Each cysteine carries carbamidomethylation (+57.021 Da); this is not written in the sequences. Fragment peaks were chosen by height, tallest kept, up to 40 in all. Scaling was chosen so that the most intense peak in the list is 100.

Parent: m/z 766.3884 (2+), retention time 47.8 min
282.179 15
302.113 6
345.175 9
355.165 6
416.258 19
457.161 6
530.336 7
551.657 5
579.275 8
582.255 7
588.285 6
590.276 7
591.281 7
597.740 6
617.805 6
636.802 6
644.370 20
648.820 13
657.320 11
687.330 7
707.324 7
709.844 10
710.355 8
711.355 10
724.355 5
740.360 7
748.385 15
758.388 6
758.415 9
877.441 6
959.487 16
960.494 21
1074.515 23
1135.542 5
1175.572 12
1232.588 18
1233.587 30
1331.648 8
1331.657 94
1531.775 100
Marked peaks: 416.258 is y3 +QLR; 644.370 is y5 +DL; 758.415 is y6 +N; 959.487 is y8 +SN; 1074.515 is y9 +D; 1175.572 is y10 +T; 588.285 is y10++; 1232.588 is y11 +G; 1331.657 is y12 +V; 709.844 is y13++ +S; 579.275 is y10-H2O++; 657.320 is y12-H2O++; 282.179 is b3-H2O; 1531.775 is parent; 345.175 is internal SVGT
Peptide: ISVGTDSNNDLQLR, probability 99%
Modifications: none
Calculated mass: 1530.7638 Da
Intensity explained: 63%

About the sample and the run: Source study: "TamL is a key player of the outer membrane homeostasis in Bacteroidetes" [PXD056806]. Species: Flavobacterium johnsoniae. The sample: medium: CYE medium. The digestion used trypsin. Spectra were acquired on timsTOF Pro.